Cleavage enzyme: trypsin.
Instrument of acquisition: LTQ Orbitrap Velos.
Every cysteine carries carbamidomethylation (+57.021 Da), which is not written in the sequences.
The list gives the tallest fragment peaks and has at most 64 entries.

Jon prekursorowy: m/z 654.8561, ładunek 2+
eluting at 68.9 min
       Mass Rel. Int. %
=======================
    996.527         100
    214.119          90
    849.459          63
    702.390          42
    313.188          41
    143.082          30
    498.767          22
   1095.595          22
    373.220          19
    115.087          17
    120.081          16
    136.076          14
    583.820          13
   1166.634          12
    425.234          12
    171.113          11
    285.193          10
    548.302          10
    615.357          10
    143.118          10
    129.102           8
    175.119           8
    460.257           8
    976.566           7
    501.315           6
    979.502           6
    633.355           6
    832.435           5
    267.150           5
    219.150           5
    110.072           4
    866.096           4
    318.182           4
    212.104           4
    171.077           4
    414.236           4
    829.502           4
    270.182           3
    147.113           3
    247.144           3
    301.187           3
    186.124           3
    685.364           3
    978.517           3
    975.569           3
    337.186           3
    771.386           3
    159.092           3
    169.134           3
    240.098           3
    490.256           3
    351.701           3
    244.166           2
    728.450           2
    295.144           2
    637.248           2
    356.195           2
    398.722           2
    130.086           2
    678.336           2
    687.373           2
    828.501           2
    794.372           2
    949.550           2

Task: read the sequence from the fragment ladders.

The precursor sits at m/z 654.8561 with charge 2+, so the neutral mass is 1307.698 Da.

y ions, from the C-terminus, starting at water plus a proton (19.018):
y1 175.119: +156.101 = R
y3 373.220: +198.101 = a gap consistent with P + T
y4 501.315: +128.095 = K
y5 615.357: +114.042 = N
y6 702.390: +87.033 = S
y7 849.459: +147.069 = F
y8 996.527: +147.068 = F
y9 1095.595: +99.068 = V
y10 1166.634: +71.039 = A
Delta mass, final y ion to intact peptide (MH+): 142.07 = possibly A + A

Stepping through the b ions from the N-terminus, beginning from a proton (1.007):
b 143.082: +142.075 = possibly A + A
b 214.119: +71.037 = A
b 313.188: +99.069 = V
b 460.257: +147.069 = F

Result: <142.075>AVFFSNK<198.101>R, incomplete where a mass is shown.

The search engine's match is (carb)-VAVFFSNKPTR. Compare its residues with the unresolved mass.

(carb)-V weighs 142.074, for the gap of 142.075.
PT weighs 198.100, for the gap of 198.101.
Calculated mass 1307.699 Da; observed 1307.698 Da.

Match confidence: 90%
Assigned peaks: 115.087: a_1; 120.081: imm F; 143.082: b_1; 143.118: internal-AV-28; 171.113: internal-AV; 175.119: y_1; 186.124: a_2; 214.119: b_2; 219.150: internal-VF-28; 247.144: internal-VF; 267.150: internal-FF-28; 285.193: a_3; 295.144: internal-FF; 313.188: b_3; 318.182: internal-AVF; 351.701: y_6^2; 356.195: y_3-17; 373.220: y_3; 425.234: y_7^2; 460.257: b_4; 490.256: y_8-17^2; 498.767: y_8^2; 501.315: y_4; 548.302: y_9^2; 583.820: y_10^2; 615.357: y_5; 685.364: y_6-17; 702.390: y_6; 832.435: y_7-17; 849.459: y_7; 978.517: y_8-18; 979.502: y_8-17; 996.527: y_8; 1095.595: y_9; 1166.634: y_10